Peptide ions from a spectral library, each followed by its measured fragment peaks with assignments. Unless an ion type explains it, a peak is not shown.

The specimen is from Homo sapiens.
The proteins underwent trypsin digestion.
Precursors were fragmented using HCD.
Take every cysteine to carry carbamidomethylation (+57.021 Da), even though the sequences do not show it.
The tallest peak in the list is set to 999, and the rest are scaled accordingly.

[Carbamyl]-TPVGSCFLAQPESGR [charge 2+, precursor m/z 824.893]
120.080 43 immonium F
133.042 65 immonium C(cam)
158.091 58 y1-NH3
169.133 973 int PV-CO
175.118 177 y1
197.127 289 int PV
199.107 130 int PE-CO
224.102 246 b2-H2O
227.101 51 int PE
232.139 52 y2
242.112 44 b2
254.149 264 int PVG
280.111 47 int CF-CO
287.079 75 int GSC-H2O
302.144 39 y3-NH3
305.090 60 int GSC
308.105 80 int CF
313.186 53 a3
314.135 27 int PES
319.171 276 y3
323.169 67 b3-H2O
341.180 193 b3
395.137 35 int SCF
421.189 39 int CFL
452.156 35 int GSCF
485.232 55 b5
501.209 42 int PVGSC
527.252 31 y5-H2O
528.238 157 y5-NH3
545.265 999 y5
648.278 92 int PVGSCF
655.311 71 y6-H2O
656.296 112 y6-NH3
673.324 274 y6
744.360 602 y7
857.444 427 y8
1004.510 336 y9
1164.541 223 y10
1251.570 135 y11
1290.578 48 y12-H2O
1308.591 552 y12
1407.659 74 y13
Estimated confidence: 0.99